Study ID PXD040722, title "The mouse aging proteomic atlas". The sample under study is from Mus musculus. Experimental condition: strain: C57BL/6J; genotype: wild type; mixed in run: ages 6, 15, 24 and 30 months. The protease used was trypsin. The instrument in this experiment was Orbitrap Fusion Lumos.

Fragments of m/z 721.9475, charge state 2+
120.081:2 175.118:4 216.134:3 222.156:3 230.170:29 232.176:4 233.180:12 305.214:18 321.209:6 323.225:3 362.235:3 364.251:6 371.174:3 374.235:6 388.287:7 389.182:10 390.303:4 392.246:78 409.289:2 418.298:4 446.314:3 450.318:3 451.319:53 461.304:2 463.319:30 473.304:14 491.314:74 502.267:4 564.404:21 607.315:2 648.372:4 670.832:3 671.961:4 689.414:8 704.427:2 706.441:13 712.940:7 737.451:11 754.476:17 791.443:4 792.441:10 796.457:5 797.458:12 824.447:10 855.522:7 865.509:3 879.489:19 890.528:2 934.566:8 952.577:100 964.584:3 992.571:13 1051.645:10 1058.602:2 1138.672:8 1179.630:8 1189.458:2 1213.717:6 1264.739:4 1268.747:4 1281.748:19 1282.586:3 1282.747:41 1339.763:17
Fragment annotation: 451.32 (y1); 564.40 (y2); 754.48 (y3); 855.52 (y4); 952.58 (y5); 1051.65 (y6); 392.25 (b1); 491.31 (b2); 689.41 (b4); 879.49 (b5); 992.57 (b6); 737.45 (y3-NH3); 934.57 (y5-H2O); 473.30 (b2-H2O); 364.25 (a1); 463.32 (a2); 712.94 (precursor-H2O^2+); 389.18 (internal PTW[+3.9949]); 502.27 (internal PTW[+3.9949]L); 305.21 (tag ion)
Interpretation: [+304.2071]-SVPTW[+3.9949]LK[+304.2071] (0.90)
Modified residues: a TMTpro tag on the N-terminus, oxidation to kynurenine on W5 and a TMTpro tag on K7; Calculated mass: 1441.8790 Da; Share of listed intensity explained: 63%; Precursor neutral mass: 1441.880 Da; Stretches of unproven order: none